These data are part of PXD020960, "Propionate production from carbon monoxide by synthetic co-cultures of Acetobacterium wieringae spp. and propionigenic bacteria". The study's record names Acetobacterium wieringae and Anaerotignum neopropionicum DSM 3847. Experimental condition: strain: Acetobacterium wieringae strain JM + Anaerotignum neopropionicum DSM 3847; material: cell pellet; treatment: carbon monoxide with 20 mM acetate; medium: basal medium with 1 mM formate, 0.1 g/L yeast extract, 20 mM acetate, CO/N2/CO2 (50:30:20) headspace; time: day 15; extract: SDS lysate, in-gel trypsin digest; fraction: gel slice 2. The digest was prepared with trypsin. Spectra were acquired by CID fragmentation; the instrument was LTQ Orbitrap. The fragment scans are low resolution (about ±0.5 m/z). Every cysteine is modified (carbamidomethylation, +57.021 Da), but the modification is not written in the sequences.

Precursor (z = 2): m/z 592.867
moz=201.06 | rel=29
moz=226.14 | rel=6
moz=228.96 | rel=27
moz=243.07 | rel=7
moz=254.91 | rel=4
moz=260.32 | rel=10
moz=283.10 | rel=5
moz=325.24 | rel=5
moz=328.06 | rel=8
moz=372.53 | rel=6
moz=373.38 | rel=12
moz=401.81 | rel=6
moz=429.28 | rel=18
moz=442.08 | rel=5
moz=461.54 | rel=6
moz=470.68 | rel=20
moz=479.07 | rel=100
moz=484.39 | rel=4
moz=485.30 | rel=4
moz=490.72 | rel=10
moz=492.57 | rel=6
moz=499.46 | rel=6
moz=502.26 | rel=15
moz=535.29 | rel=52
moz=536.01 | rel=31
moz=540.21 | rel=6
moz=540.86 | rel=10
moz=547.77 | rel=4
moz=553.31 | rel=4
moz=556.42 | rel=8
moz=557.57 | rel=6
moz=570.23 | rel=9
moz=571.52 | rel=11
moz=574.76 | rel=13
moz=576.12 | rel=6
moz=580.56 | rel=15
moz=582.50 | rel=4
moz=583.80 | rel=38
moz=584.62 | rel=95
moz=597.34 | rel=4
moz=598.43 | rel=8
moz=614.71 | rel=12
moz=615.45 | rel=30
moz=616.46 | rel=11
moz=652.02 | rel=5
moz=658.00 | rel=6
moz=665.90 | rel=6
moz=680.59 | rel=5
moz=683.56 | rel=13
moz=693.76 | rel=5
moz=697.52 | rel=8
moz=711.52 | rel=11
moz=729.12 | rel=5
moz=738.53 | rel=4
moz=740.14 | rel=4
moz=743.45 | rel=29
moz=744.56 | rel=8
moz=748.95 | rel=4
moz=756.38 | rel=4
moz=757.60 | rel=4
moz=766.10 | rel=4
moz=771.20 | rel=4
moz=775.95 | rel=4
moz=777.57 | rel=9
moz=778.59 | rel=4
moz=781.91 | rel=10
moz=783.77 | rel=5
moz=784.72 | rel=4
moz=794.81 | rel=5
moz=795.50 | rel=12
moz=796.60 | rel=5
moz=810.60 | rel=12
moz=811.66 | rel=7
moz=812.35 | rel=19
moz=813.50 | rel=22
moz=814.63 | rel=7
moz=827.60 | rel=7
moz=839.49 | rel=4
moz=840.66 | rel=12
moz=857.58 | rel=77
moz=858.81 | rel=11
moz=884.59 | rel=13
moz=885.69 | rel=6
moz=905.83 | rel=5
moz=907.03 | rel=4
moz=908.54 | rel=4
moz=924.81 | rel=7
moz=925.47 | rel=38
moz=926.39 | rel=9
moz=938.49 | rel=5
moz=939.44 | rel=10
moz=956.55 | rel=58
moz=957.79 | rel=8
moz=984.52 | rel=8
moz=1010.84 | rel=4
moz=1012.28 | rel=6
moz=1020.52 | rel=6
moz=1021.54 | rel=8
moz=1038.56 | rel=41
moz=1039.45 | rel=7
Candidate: DIVNKLEIIK
Estimated probability: 99%
Matched intensity: 58%; Precursor neutral mass: 1183.719 Da
Interpreted peaks: 502.26 y4; 615.45 y5; 743.45 y6; 857.58 y7; 429.28 y7^2+; 956.55 y8; 479.07 y8^2+; 535.29 y9^2+; 228.96 b2; 328.06 b3; 442.08 b4; 570.23 b5; 812.35 b7; 925.47 b8; 1038.56 b9; 485.30 y4-NH3; 597.34 y5-H2O; 839.49 y7-H2O; 553.31 b5-NH3; 908.54 b8-NH3; 1020.52 b9-H2O; 1021.54 b9-NH3; 201.06 a2; 583.80 precursor-H2O^2+; 584.62 precursor-NH3^2+; 616.46 y5 M+1; 744.56 y6 M+1; 926.39 b8 M+1; 1039.45 b9 M+1